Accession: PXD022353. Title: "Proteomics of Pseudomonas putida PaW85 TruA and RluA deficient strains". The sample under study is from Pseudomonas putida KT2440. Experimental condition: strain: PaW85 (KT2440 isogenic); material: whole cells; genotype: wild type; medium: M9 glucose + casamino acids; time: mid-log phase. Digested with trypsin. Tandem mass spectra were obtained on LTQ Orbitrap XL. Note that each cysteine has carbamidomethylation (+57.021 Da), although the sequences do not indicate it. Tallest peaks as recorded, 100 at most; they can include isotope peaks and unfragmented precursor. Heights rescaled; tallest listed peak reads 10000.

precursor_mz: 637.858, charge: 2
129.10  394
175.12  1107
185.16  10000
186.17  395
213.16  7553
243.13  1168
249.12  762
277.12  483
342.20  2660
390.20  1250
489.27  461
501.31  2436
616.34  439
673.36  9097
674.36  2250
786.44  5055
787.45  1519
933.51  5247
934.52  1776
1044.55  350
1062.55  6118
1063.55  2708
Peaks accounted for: 175.12 (y_1 +R), 501.31 (y_4 +NVI), 616.34 (y_5 +D), 673.36 (y_6 +G), 786.44 (y_7 +L), 933.51 (y_8 +F), 1062.55 (y_9 +E), 213.16 (b_2 +VL), 342.20 (b_3 +E), 489.27 (b_4 +F), 1044.55 (y_9-H2O), 185.16 (a_2), 243.13 (int(LE)), 249.12 (int(EF-CO)), 277.12 (int(EF)), 390.20 (int(LEF)), 186.17 (a_2 13C), 674.36 (y_6 13C), 787.45 (y_7 13C), 934.52 (y_8 13C), 1063.55 (y_9 13C)
Best candidate: VLEFLGDNVIR
Assignment confidence: 99%
Modifications: none
Calculated monoisotopic mass: 1273.7030 Da
Explained intensity: 99%
Protein: Arginine--tRNA ligase (argS, Q88CU1)
Measured neutral mass: 1273.701 Da
Order not fixed by the main ion series: V1-L2, N8-I10